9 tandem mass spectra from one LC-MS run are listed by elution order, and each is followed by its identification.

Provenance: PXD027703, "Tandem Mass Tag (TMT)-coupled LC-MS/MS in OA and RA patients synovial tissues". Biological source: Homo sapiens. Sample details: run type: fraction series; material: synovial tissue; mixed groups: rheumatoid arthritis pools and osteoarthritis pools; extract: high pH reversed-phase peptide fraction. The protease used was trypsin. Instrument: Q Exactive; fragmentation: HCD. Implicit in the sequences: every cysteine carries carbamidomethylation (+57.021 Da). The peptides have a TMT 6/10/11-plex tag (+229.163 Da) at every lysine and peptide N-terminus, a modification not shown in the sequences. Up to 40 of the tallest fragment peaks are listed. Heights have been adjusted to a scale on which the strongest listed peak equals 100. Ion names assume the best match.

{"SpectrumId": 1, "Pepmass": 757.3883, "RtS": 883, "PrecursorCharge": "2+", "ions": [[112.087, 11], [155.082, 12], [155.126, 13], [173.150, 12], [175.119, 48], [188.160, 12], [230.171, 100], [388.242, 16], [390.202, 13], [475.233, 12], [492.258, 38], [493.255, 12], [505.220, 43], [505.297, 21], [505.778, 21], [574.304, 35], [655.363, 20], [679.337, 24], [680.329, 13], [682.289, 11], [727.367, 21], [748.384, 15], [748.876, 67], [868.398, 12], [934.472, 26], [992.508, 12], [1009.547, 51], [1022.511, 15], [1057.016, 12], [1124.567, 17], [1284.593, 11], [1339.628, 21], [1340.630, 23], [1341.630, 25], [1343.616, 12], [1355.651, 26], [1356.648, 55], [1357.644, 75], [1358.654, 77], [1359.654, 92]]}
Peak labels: 175.119 [y1 +R], 492.258 [y4 +PGY], 1009.547 [y6 +CK], 1124.567 [y7 +D], 390.202 [b1 +C], 505.220 [b2 +D], 1022.511 [b4 +CK], 1339.628 [b7 +PGY], 475.233 [y4-NH3], 992.508 [y6-NH3], 748.384 [parent-H2O^2], 748.876 [parent-NH3^2], 112.087 [imm R-NH3], 230.171 [cleaved tag], 1340.630 [b7 M+1], 1341.630 [b7 M+2]
Best candidate: CDCKPGYR, probability 98%

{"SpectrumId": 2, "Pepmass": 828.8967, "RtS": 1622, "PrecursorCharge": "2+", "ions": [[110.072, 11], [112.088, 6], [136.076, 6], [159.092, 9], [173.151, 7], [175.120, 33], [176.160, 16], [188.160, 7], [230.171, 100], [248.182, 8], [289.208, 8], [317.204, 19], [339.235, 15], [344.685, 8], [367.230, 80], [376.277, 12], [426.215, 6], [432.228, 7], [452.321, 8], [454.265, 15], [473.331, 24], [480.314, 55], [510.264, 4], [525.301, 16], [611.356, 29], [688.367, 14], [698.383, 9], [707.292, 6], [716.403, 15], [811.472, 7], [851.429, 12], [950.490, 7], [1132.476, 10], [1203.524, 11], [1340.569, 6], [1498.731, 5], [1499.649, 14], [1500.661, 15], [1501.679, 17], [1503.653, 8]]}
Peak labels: 175.120 [y1 +R], 707.292 [y5], 1132.476 [y8 +YYV], 1203.524 [y9 +A], 1340.569 [y10 +H], 317.204 [b1 +S], 454.265 [b2 +H], 525.301 [b3 +A], 688.367 [b4 +Y], 851.429 [b5 +Y], 426.215 [b5^2], 950.490 [b6 +V], 289.208 [a1], 110.072 [imm H], 112.088 [imm R-NH3], 136.076 [imm Y], 159.092 [imm W], 230.171 [cleaved tag]
Best candidate: SHAYYVCAWDR, probability 99%

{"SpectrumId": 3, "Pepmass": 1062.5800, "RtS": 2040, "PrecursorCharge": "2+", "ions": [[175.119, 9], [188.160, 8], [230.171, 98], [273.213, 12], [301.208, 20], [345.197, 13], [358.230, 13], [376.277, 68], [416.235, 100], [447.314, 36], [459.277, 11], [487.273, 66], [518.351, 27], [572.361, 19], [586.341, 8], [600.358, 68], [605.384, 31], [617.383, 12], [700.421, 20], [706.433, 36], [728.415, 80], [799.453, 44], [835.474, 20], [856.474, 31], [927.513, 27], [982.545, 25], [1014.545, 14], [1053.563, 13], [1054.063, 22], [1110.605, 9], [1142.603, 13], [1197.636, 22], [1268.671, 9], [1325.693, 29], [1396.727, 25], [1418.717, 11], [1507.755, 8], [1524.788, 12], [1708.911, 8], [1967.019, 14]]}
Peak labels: 376.277 [y1 +K], 447.314 [y2 +A], 518.351 [y3 +A], 605.384 [y4 +S], 706.433 [y5 +T], 835.474 [y6 +E], 982.545 [y7 +F], 1110.605 [y8 +Q], 1197.636 [y9 +S], 1268.671 [y10 +A], 1325.693 [y11 +G], 1396.727 [y12 +A], 1524.788 [y13 +Q], 1708.911 [y15 +AL], 301.208 [b1 +A], 416.235 [b2 +D], 487.273 [b3 +A], 600.358 [b4 +L], 728.415 [b5 +Q], 799.453 [b6 +A], 856.474 [b7 +G], 927.513 [b8 +A], 1014.545 [b9 +S], 1142.603 [b10 +Q], 1418.717 [b12 +FE], 1507.755 [y13-NH3], 273.213 [a1], 459.277 [a3], 572.361 [a4], 700.421 [a5], 1053.563 [parent-H2O^2], 1054.063 [parent-NH3^2], 230.171 [cleaved tag]
Best candidate: ADALQAGASQFETSAAK, probability 90%

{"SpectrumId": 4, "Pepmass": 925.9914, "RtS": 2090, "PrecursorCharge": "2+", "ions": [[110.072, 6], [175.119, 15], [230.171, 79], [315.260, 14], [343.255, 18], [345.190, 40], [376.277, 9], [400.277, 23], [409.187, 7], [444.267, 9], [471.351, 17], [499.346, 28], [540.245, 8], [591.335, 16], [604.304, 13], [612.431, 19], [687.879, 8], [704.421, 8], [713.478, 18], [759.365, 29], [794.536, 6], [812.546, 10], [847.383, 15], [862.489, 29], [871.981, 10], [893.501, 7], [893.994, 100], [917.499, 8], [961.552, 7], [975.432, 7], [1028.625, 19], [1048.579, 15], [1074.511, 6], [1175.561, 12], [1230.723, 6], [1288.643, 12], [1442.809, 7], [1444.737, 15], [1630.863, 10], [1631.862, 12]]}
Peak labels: 175.119 [y1 +R], 409.187 [y3 +SM(+15.99)], 343.255 [b1 +L], 400.277 [b2 +G], 499.346 [b3 +V], 612.431 [b4 +L], 713.478 [b5 +T], 812.546 [b6 +V], 1028.625 [b8 +TD], 1230.723 [b10 +TT], 1442.809 [b12 +PD], 345.190 [y3-CH4SO], 759.365 [y7-CH4SO], 1074.511 [y10-CH4SO], 1175.561 [y11-CH4SO], 1288.643 [y12-CH4SO], 1444.737 [y14-CH4SO], 794.536 [b6-H2O], 315.260 [a1], 471.351 [a3], 893.994 [parent-CH4SO^2], 230.171 [cleaved tag]
Best candidate: LGVLTVTDTTPDSM(+15.99)R, probability 99%

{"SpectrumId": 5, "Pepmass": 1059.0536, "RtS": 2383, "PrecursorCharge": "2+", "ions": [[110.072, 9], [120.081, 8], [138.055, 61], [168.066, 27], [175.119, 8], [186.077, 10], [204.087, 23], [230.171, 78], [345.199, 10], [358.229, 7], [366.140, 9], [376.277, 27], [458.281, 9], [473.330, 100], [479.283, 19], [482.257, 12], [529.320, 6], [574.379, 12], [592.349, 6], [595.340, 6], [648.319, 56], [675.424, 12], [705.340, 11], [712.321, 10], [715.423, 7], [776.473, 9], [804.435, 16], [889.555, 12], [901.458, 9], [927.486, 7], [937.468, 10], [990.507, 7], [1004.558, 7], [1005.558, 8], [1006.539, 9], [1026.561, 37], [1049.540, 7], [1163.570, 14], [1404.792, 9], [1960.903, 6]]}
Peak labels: 376.277 [y1 +K], 592.349 [y3 +ES], 804.435 [y5 +PD], 990.507 [y6 +W], 345.199 [b1 +D], 482.257 [b2 +H], 595.340 [b3 +L], 927.486 [b6 +GFQ], 1026.561 [b7 +V], 110.072 [imm H], 120.081 [imm F], 230.171 [cleaved tag]
Best candidate: DHLGFQVTWPDESK, probability 90%

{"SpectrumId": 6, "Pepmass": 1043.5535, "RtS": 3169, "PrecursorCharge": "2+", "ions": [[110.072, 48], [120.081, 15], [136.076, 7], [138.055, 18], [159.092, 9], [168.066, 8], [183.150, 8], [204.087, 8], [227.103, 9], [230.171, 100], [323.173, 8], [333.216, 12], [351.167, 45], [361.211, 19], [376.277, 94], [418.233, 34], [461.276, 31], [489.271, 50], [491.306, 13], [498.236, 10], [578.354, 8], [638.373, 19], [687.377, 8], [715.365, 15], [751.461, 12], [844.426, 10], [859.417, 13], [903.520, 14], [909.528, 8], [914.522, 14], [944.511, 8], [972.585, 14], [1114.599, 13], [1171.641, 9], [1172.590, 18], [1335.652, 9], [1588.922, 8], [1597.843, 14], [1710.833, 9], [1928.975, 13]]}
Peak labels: 376.277 [y1 +K], 491.306 [y2 +D], 638.373 [y3 +F], 751.461 [y4 +L], 914.522 [y5 +Y], 1114.599 [y7 +AE], 1597.843 [y12], 361.211 [b1 +M], 418.233 [b2 +G], 489.271 [b3 +A], 715.365 [b5 +PE], 859.417 [b7 +SG], 1172.590 [b10 +LAE], 1335.652 [b11 +Y], 1710.833 [b14 +LFD], 333.216 [a1], 461.276 [a3], 687.377 [a5], 227.103 [int(PE)], 120.081 [imm F], 136.076 [imm Y], 230.171 [cleaved tag]
Best candidate: MGAPESGLAEYLFDK, probability 99%

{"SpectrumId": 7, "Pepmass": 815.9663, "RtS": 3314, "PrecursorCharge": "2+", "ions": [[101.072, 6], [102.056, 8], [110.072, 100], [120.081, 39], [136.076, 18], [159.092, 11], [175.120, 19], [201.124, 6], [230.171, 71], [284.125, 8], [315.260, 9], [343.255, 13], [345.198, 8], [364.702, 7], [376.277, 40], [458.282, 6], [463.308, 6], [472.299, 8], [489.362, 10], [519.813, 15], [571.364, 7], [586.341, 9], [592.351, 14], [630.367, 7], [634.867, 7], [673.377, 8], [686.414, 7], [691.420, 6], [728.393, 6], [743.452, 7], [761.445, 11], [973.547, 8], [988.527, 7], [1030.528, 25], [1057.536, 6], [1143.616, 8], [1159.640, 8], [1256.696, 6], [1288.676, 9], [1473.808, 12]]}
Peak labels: 175.120 [y1 +R], 1159.640 [y10], 1288.676 [y11 +E], 343.255 [b1 +L], 472.299 [b2 +E], 630.367 [b4 +SA], 743.452 [b5 +L], 973.547 [b7 +TE], 315.260 [a1], 101.072 [imm Q], 102.056 [imm E], 230.171 [cleaved tag]
Best candidate: LESALTELEQLR, probability 99%

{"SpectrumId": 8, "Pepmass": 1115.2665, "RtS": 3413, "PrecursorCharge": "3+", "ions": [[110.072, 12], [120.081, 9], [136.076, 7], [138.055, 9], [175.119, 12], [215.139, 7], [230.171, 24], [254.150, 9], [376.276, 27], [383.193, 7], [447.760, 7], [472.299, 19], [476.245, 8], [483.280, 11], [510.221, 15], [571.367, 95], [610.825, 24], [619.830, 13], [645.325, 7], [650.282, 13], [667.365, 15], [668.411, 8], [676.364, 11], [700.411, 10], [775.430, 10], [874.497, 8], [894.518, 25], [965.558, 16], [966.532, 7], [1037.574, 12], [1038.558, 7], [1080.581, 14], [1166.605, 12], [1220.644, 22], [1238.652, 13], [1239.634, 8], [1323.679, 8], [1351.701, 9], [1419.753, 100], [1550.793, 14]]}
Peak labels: 175.119 [y1 +R], 476.245 [y4 +TAE], 676.364 [y6 +TV], 775.430 [y7 +V], 874.497 [y8 +V], 1037.574 [y9 +Y], 1166.605 [y10 +E], 1419.753 [y13 +PGV], 1550.793 [y14 +M], 472.299 [b2 +LE], 571.367 [b3 +V], 668.411 [b4 +P], 894.518 [b6 +PE], 965.558 [b7 +A], 1080.581 [b8 +D], 1238.652 [b10 +GT], 1220.644 [b10-H2O], 215.139 [int(TL)], 254.150 [int(PGV)], 383.193 [int(PGVE)], 510.221 [int(PPEAD)], 645.325 [int(PGVEYV)], 136.076 [imm Y], 230.171 [cleaved tag]
Best candidate: LEVPPEADGTLLTDLMPGVEYVVTVTAER, probability 90%

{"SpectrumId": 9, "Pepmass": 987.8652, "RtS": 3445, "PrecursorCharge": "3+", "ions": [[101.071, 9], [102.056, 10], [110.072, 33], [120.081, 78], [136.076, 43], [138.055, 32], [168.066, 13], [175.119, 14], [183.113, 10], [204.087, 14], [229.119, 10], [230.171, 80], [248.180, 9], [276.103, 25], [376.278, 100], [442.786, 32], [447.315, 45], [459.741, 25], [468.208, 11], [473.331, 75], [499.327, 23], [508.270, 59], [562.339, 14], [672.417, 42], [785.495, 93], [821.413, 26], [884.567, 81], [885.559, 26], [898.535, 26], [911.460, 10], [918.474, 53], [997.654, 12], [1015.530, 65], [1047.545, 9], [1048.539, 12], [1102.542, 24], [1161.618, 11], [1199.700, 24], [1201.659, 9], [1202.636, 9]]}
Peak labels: 376.278 [y1 +K], 447.315 [y2 +A], 562.339 [y3 +D], 821.413 [y6 +GSD], 918.474 [y7 +P], 459.741 [y7^2], 1015.530 [y8 +P], 508.270 [y8^2], 1102.542 [y9 +S], 672.417 [b4], 785.495 [b5 +I], 884.567 [b6 +V], 997.654 [b7 +L], 1199.700 [b9 +SD], 229.119 [int(DL)], 102.056 [imm E], 120.081 [imm F], 230.171 [cleaved tag]
Best candidate: TDLLIVLSDVEGLFDSPPGSDDAK, probability 99%